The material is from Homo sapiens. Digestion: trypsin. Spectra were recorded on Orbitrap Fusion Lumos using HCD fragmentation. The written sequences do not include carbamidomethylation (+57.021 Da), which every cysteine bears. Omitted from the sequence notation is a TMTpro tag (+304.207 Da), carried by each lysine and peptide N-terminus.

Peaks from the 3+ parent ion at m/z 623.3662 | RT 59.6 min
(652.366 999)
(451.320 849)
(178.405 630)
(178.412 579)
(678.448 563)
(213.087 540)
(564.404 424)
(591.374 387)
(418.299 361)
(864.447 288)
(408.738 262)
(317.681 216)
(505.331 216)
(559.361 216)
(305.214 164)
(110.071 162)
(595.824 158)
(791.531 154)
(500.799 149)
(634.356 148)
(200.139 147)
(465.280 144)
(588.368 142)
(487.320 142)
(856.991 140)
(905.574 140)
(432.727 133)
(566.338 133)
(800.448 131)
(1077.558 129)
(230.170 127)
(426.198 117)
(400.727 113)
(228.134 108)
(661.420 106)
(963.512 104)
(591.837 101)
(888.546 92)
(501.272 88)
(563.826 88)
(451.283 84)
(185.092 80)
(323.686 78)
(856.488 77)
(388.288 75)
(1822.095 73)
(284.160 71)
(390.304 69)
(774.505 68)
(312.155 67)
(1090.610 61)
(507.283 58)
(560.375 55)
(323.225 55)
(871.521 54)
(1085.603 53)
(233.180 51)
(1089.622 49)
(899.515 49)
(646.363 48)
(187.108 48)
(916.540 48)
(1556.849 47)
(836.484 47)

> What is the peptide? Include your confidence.
ISM[+15.9949]PDVNLNLK
Confidence: 0.99
Other contenders: none found

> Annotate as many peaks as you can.
int(PD-CO) 185.092; int(NL-CO) 200.139; int(PD) 213.087; int(NL) 228.134; intact tag 305.214; int(PDV) 312.155; a1 390.304; b1 418.299; int(PDVN) 426.198; y1 451.320; b2-H2O 487.320; b2 505.331; y2 564.404; b3-CH4SO 588.368; b3-H2O 634.356; b3 652.366; y3-NH3 661.420; y3 678.448; y4-NH3 774.505; y4 791.531; b5-CH4SO 800.448; b5 864.447; y5-NH3 888.546; b6-CH4SO 899.515; y5 905.574; b6 963.512; b7 1077.558

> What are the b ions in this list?
b1, b2, b3, b5, b6 and b7.

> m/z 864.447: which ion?
What appears at m/z 864.447 is b5, namely the first 5 residues (ISMPD), charge 1+.

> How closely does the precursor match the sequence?
Using the theoretical m/z of 623.3651, one obtains an error of +1.8 ppm.

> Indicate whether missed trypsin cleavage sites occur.
No site was missed.